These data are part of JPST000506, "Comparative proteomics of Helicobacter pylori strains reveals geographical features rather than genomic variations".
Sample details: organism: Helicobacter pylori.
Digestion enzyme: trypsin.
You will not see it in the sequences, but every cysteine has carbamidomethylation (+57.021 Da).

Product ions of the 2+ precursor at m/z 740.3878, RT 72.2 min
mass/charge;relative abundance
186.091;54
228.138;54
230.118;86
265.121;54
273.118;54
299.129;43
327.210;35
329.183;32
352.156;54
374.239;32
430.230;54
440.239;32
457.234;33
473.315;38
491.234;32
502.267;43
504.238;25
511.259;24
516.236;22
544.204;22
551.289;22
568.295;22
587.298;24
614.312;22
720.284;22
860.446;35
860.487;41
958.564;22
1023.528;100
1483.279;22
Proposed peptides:
  ASANLYGTTQVVQK (0.90)
Precursor error: -8.0 ppm | Bond coverage: 5 of 13 | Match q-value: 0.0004 | Residues whose order the peaks leave open: A1-A3, N4-L5, G7-Q10, V12-K14
Peak annotations:
ion	m/z
y3 +VQK	374.239
y4 +V	473.315
y8	860.487
y9 +Y	1023.528
b3 +ASA	230.118
b5 +NL	457.234
int. SAN	273.118
int. TQV	329.183
int. TTQV	430.230